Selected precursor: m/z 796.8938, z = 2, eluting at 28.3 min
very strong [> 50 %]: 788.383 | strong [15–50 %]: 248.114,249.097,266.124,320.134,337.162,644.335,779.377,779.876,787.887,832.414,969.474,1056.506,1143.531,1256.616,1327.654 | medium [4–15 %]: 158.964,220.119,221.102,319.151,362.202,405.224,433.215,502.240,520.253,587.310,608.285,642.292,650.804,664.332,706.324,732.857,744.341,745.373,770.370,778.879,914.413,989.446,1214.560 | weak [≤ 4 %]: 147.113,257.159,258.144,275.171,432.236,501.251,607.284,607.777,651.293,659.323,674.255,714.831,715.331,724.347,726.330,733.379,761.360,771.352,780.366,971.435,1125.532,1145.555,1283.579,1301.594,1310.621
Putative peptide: QHALSSHSTGPQSQK
Conf.: confident
Next best: none in contention
Modifications: none
Chemical formula: C65H105N23O24
Theoretical neutral mass: 1591.7703 Da
Precursor mass error: +1.7 ppm
Cleavages seen: 12 of 14
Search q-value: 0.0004
Labelled peaks:
- y1, 147.113
- y2, 275.171
- y3, 362.202
- y5, 587.310
- y6, 644.335
- y8, 832.414
- y9, 969.474
- y10, 1056.506
- y11, 1143.531
- y12, 1256.616
- y13, 1327.654
- y13^2, 664.332
- y14^2, 732.857
- b2, 266.124
- b3, 337.162
- b7, 761.360
- y2-H2O, 257.159
- y2-NH3, 258.144
- y11-H2O, 1125.532
- y13-NH3, 1310.621
- y14-NH3^2, 724.347
- b2-H2O, 248.114
- b2-NH3, 249.097
- b3-H2O, 319.151
- b3-NH3, 320.134
- b4-H2O, 432.236
- b4-NH3, 433.215
- b5-NH3, 520.253
- b6-NH3, 607.284
- b7-NH3, 744.341
- b10-NH3, 989.446
- b12-NH3, 1214.560
- b12-NH3^2, 607.777
- b13-NH3, 1301.594
- b13-H2O^2, 650.804
- b13-NH3^2, 651.293
- b14-H2O^2, 714.831
- b14-NH3^2, 715.331
- parent-H2O^2, 787.887
- parent-NH3^2, 788.383

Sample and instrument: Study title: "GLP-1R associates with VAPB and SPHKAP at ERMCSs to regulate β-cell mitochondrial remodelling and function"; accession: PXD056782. The sample was prepared from Rattus norvegicus. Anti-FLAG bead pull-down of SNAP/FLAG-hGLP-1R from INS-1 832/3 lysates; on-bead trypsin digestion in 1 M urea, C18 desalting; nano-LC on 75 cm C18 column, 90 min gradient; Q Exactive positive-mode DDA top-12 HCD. The peptides come from proteins digested with trypsin. The fragmentation method was HCD, and the measurements were made on Q Exactive.